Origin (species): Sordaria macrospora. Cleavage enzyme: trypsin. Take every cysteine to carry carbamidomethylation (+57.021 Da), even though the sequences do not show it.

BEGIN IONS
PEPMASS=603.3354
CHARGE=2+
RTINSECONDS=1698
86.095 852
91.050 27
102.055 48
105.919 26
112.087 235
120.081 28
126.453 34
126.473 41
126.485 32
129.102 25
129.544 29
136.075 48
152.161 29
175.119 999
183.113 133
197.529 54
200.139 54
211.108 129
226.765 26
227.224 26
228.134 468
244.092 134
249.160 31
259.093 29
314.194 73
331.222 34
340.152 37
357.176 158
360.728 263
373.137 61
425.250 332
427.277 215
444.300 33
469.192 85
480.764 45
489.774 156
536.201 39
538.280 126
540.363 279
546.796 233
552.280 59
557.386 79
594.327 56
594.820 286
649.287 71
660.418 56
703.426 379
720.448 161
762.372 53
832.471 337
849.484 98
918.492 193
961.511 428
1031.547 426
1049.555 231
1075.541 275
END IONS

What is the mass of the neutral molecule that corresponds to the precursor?
Neutral mass = 2 × (m/z − 1.00728) = 1204.656 Da.

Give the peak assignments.
L/I immonium = 86.095, E immonium = 102.055, R-NH3 immonium = 112.087, Y immonium = 136.075, y1 = 175.119, a2 = 200.139, b2-NH3 = 211.108, b2 = 228.134, NE internal = 244.092, EE internal = 259.093, y2-NH3 = 314.194, y2 = 331.222, b3-NH3 = 340.152, b3 = 357.176, y5++ = 360.728, NEE internal = 373.137, y6++ = 425.250, y3-NH3 = 427.277, y3 = 444.300, b4-NH3 = 469.192, y7-H2O++ = 480.764, y7++ = 489.774, NEEY internal = 536.201, y8-NH3++ = 538.280, y4-NH3 = 540.363, y8++ = 546.796, y4 = 557.386, precursor-H2O++ = 594.327, precursor-NH3++ = 594.820, b5 = 649.287, y5-NH3 = 703.426, y5 = 720.448, b6 = 762.372, y6-NH3 = 832.471, y6 = 849.484, y7-NH3 = 961.511, b8 = 1031.547, y8-NH3 = 1075.541

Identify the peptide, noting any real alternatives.
LNEEYILRR - 99%

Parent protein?
Biotin carboxylase (SMACR_09567, A0A8S8ZG96), residues 2153 to 2161.

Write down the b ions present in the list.
b2, b3, b5, b6 and b8.

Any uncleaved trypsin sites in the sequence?
The chain stayed uncut after R8, which makes 1.